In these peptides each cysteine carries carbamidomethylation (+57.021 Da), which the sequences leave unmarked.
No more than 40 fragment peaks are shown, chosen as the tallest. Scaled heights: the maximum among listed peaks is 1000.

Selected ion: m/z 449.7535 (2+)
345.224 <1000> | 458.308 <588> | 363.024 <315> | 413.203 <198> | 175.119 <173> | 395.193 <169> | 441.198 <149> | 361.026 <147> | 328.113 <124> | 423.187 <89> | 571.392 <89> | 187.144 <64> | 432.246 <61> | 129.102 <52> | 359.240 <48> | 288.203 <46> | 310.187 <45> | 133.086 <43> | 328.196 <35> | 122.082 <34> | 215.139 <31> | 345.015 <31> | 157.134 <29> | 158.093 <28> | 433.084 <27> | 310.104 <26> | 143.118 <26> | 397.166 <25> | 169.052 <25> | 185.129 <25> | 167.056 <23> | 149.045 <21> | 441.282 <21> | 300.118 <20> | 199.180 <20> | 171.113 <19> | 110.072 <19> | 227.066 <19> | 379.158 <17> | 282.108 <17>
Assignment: (-17.03)-QDTLIGLR
Confidence: 99%
Mods: cyclisation to pyroglutamate on the N-terminus
Formula: C39H67N11O13
Explained intensity: 70%
Bond coverage: 6 of 7
Species: Homo sapiens
Order taken from the database: Q1-D2
Fragment assignments: 345.224 y3, 458.308 y4, 413.203 a4, 175.119 y1, 441.198 b4, 328.113 b3, 423.187 b4-H2O, 571.392 y5, 187.144 internal TL-CO, 288.203 y2, 328.196 y3-NH3, 215.139 internal TL, 158.093 y1-NH3, 310.104 b3-H2O, 143.118 internal IG-CO, 441.282 y4-NH3, 300.118 a3, 171.113 internal IG, 227.066 b2

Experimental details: Taxonomy: Homo sapiens. The protease here was trypsin. MS/MS fragmentation: HCD.